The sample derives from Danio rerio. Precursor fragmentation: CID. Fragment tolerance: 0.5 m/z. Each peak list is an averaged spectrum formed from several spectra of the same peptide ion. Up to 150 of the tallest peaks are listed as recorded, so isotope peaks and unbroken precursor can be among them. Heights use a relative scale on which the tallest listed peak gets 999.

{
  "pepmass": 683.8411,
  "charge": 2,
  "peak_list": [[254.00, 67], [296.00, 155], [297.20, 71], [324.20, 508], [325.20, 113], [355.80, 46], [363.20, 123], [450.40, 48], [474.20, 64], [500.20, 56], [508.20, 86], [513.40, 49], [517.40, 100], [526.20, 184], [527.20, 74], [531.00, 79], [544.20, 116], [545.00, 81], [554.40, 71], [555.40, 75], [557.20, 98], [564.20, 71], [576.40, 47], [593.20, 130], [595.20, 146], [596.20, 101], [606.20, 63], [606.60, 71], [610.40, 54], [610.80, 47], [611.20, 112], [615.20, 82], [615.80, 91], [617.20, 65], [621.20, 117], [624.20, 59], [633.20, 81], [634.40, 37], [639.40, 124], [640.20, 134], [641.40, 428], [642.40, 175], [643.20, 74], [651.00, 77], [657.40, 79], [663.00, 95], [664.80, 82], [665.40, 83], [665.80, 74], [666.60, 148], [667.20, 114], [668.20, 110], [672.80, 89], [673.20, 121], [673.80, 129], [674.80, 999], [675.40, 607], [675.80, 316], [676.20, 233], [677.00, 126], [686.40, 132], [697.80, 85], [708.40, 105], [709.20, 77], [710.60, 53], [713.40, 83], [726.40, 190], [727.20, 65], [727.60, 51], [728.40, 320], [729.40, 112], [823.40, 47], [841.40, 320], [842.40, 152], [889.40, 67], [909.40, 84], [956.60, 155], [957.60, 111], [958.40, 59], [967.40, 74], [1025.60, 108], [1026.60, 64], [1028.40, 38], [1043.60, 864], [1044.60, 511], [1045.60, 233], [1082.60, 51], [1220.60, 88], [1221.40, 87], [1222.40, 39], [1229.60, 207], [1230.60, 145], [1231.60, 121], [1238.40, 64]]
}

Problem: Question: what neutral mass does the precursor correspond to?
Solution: 1365.668 Da [(m/z − 1.00728) × 2].

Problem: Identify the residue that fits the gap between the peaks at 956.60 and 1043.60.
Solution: With a residue mass of 87.03, serine (S) matches the gap of 87.00.

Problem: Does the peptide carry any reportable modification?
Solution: No, there is none to report.

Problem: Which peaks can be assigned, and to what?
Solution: y6 (544.20) | y7 +P (641.40) | y8 +S (728.40) | y9 +L (841.40) | y10 +D (956.60) | y11 +S (1043.60) | y12 +W (1229.60) | b2 +HW (324.20) | b4 +SD (526.20) | b5 +L (639.40) | b6 +S (726.40) | b7 +P (823.40) | b9 +GS (967.40) | b12 +GPV (1220.60) | y11-18 (1025.60) | b4-18 (508.20) | b6-18 (708.40) | prec-18(2+) (674.80) | b4 isotope (527.20) | y7 isotope (642.40) | y8 isotope (729.40) | y9 isotope (842.40) | y10 isotope (957.60) | y11 isotope (1044.60) | y12 isotope (1230.60)

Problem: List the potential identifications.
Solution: HWSDLSPGSGPVK
Probability: 99%
Other possibilities: none in contention

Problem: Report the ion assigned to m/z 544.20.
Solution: The m/z 544.20 peak is y6, meaning the last 6 residues (GSGPVK), charge 1+.

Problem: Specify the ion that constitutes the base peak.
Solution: What appears at m/z 674.80 is prec-18(2+), namely the whole peptide after loss of water.

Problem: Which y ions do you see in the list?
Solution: y6, y7, y8, y9, y10, y11 and y12.

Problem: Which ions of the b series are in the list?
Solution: b2, b4, b5, b6, b7, b9 and b12.